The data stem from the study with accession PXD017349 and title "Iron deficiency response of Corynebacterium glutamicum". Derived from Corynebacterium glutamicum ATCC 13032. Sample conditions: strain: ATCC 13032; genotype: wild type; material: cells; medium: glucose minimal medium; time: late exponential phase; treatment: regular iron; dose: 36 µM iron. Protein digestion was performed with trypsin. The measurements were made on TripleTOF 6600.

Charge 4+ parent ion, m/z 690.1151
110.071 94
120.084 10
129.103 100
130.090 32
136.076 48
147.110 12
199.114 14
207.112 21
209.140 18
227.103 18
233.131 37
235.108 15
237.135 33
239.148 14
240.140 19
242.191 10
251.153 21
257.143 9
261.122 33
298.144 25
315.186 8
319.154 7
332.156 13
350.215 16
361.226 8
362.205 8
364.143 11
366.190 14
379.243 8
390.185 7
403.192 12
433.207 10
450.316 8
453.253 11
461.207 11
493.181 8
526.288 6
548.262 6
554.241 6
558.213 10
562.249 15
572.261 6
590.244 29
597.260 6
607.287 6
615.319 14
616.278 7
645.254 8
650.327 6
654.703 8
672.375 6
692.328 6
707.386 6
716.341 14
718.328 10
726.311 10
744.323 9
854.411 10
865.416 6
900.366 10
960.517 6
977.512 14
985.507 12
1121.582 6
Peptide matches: {"KLHVFSGSEHPYAAQKPEAYEIKK": "60%"}
Precursor neutral mass: 2756.431 Da
Annotation:
  129.103 y(1)-H2O
  110.071 imm H
  136.076 imm Y
  590.244 int. PEAYE
  251.153 y(6)^3
  350.215 int. LHV
  977.512 y(8)
  985.507 b(9)
  242.191 b(2)
  379.243 b(3)
  960.517 y(8)-NH3